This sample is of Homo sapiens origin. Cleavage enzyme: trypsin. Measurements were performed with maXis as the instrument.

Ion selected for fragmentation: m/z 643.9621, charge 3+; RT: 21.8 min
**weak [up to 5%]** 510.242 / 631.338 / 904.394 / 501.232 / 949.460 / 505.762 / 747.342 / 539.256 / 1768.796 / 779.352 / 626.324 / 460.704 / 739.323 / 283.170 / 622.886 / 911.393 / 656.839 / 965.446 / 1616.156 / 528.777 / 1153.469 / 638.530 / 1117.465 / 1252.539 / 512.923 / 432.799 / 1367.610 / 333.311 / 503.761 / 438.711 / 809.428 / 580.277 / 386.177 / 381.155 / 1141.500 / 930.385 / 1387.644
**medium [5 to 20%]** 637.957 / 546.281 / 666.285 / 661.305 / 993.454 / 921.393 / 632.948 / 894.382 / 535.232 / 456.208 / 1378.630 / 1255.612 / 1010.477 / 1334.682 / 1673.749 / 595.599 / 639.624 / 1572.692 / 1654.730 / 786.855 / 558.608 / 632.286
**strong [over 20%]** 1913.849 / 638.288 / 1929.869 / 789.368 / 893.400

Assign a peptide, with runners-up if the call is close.
QQTH[Carbamidomethyl]MLDVMQDHFSR (90%)

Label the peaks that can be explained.
638.288 (precursor-NH3+++) | 1929.869 (precursor) | 789.368 (y6) | 893.400 (b7-H2O) | 637.957 (precursor-H2O+++) | 546.281 (y4) | 661.305 (y5) | 993.454 (b8-NH3) | 894.382 (b7-NH3) | 535.232 (b4-NH3) | 456.208 (b7++) | 1378.630 (y11) | 1010.477 (b8) | 1673.749 (y13) | 1572.692 (y12) | 786.855 (y12++) | 510.242 (y8++) | 501.232 (y8-H2O++) | 779.352 (b6-NH3) | 460.704 (y7++) | 911.393 (b7) | 1117.465 (y9-NH3) | 1252.539 (b10-NH3) | 386.177 (y6-H2O++) | 1141.500 (b9)

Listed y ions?
y4, y5, y6, y7, y8, y11, y12 and y13.

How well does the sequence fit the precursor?
m/z calculated: 643.9613. Resulting error: +1.2 ppm.